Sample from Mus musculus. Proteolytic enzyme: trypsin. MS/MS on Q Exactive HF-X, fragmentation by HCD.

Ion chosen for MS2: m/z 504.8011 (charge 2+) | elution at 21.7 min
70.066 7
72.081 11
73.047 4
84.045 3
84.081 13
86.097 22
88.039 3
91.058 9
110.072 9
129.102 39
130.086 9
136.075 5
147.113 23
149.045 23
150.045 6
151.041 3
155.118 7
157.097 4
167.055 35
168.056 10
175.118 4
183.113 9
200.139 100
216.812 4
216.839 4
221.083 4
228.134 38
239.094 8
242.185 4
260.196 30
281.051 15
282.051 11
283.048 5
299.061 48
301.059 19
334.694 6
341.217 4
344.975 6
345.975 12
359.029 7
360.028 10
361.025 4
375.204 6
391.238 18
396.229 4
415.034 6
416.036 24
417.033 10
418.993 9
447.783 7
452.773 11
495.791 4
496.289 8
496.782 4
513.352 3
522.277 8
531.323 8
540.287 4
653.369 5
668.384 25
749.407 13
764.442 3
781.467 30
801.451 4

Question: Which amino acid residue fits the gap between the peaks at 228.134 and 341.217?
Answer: The match is leucine or isoleucine (L/I): gap 113.083, residue mass 113.084.

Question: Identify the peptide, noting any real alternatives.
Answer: NIIHRDLK (secure, 99%)

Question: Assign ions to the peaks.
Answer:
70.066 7 unassigned
72.081 11 unassigned
73.047 4 unassigned
84.045 3 unassigned
84.081 13 imm. K-NH3
86.097 22 imm. L/I
88.039 3 imm. D
91.058 9 unassigned
110.072 9 imm. H
129.102 39 y1-H2O
130.086 9 y1-NH3
136.075 5 unassigned
147.113 23 y1
149.045 23 unassigned
150.045 6 unassigned
151.041 3 unassigned
155.118 7 unassigned
157.097 4 unassigned
167.055 35 unassigned
168.056 10 unassigned
175.118 4 unassigned
183.113 9 unassigned
200.139 100 a2
216.812 4 unassigned
216.839 4 unassigned
221.083 4 unassigned
228.134 38 b2
239.094 8 unassigned
242.185 4 y2-H2O
260.196 30 y2
281.051 15 unassigned
282.051 11 unassigned
283.048 5 unassigned
299.061 48 unassigned
301.059 19 unassigned
334.694 6 y5 2+
341.217 4 b3
344.975 6 unassigned
345.975 12 unassigned
359.029 7 unassigned
360.028 10 unassigned
361.025 4 unassigned
375.204 6 b6 2+
391.238 18 y6 2+
396.229 4 unassigned
415.034 6 unassigned
416.036 24 unassigned
417.033 10 unassigned
418.993 9 unassigned
447.783 7 y7 2+
452.773 11 unassigned
495.791 4 precursor-H2O 2+
496.289 8 precursor-NH3 2+
496.782 4 unassigned
513.352 3 unassigned
522.277 8 internal IHRD
531.323 8 y4
540.287 4 unassigned
653.369 5 unassigned
668.384 25 y5
749.407 13 b6
764.442 3 y6-NH3
781.467 30 y6
801.451 4 unassigned

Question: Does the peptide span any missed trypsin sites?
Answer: 1, on the C-terminal side of R5.